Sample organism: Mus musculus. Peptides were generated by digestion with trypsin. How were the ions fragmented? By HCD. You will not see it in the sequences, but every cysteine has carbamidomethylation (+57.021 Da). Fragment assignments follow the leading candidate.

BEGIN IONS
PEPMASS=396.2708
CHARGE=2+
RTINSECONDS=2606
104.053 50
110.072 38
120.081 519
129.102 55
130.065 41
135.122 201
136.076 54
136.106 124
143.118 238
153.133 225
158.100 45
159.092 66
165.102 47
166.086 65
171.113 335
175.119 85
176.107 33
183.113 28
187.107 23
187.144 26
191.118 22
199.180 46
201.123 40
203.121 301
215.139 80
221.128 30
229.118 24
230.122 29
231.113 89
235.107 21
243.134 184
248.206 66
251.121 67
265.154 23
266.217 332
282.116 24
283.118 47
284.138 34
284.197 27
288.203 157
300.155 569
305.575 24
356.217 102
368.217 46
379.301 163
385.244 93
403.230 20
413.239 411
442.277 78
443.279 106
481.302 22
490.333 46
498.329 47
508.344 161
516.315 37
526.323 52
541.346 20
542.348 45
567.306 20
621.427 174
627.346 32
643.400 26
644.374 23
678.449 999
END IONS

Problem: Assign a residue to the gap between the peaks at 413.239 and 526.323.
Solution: The gap amounts to 113.084; the matching residue is leucine or isoleucine (L/I) at residue mass 113.084.

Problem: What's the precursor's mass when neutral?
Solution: Take the m/z, subtract 1.00728, multiply what remains by 2, and you get 790.527 Da.

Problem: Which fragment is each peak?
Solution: 153.133 is y(1) +K[+6.0201]; 266.217 is y(2) +I; 379.301 is y(3) +I; 508.344 is y(4) +E; 621.427 is y(5) +I; 678.449 is y(6) +G; 171.113 is b(2) +IG; 284.197 is b(3) +I; 413.239 is b(4) +E; 526.323 is b(5) +I; 135.122 is y(1)-H2O; 136.106 is y(1)-NH3; 248.206 is y(2)-H2O; 490.333 is y(4)-H2O; 143.118 is a(2); 385.244 is a(4); 498.329 is a(5); 215.139 is int. IE-CO; 243.134 is int. IE; 300.155 is int. GIE; 356.217 is int. IEI

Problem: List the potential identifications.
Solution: IGIEIIK[+6.0201] (confidence 0.99)

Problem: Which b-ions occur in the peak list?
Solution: b2, b3, b4 and b5.

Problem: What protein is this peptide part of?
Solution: 60 kDa heat shock protein, mitochondrial (Hspd1, P63038), residues 463 to 469.

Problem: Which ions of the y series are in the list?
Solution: y1, y2, y3, y4, y5 and y6.

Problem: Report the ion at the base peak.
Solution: It is y(6) at m/z 678.449: the last 6 residues (GIEIIK), charge 1+.